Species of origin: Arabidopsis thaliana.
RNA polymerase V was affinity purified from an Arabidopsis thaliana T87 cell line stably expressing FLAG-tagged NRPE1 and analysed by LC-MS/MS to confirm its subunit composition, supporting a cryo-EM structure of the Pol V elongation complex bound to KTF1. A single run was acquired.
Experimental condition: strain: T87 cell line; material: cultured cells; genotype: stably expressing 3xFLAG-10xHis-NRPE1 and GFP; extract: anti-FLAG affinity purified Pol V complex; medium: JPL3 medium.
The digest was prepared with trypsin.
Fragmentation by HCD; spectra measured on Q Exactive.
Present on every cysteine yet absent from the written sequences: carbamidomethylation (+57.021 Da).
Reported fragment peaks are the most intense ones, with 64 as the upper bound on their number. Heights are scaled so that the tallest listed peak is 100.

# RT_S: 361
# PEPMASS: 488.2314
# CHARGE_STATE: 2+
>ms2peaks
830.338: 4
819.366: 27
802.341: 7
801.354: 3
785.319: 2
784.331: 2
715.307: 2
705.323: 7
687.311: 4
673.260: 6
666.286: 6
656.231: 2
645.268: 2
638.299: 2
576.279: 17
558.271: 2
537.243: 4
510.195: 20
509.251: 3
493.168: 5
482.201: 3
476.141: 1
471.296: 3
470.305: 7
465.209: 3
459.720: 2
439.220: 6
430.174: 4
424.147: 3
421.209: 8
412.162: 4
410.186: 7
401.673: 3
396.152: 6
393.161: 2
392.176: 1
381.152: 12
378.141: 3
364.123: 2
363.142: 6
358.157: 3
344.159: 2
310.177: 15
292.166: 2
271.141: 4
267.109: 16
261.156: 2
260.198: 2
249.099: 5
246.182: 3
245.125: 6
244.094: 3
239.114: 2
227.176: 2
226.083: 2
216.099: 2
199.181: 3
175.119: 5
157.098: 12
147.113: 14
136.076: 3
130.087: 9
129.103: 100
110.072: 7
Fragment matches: 147.113 -> y1 +K; 310.177 -> y2 +Y; 439.220 -> y3 +E; 576.279 -> y4 +H; 705.323 -> y5 +E; 819.366 -> y6 +N; 410.186 -> y6^2; 459.720 -> y7^2 +V; 157.098 -> b2 +GV; 271.141 -> b3 +N; 537.243 -> b5 +EH; 666.286 -> b6 +E; 130.087 -> y1-NH3; 292.166 -> y2-H2O; 421.209 -> y3-H2O; 558.271 -> y4-H2O; 687.311 -> y5-H2O; 344.159 -> y5-H2O^2; 801.354 -> y6-H2O; 802.341 -> y6-NH3; 401.673 -> y6-NH3^2; 129.103 -> a2; 509.251 -> a5; 216.099 -> int NE-CO; 226.083 -> int NE-H2O; 239.114 -> int EH-CO; 244.094 -> int NE; 249.099 -> int EH-H2O; 267.109 -> int EH; 363.142 -> int NEH-H2O; 378.141 -> int EHE-H2O; 381.152 -> int NEH; 396.152 -> int EHE; 412.162 -> int HEY-H2O; 430.174 -> int HEY; 510.195 -> int NEHE; 110.072 -> imm. H; 136.076 -> imm. Y
Candidates, best first:
* GVNEHEYK: 99%
Modified residues: none; Elemental formula: C42H62N12O15; Calculated monoisotopic mass: 974.4458 Da; Intensity explained: 82%; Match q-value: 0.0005; Precursor neutral mass: 974.448 Da; Termini: one end was not made by the enzyme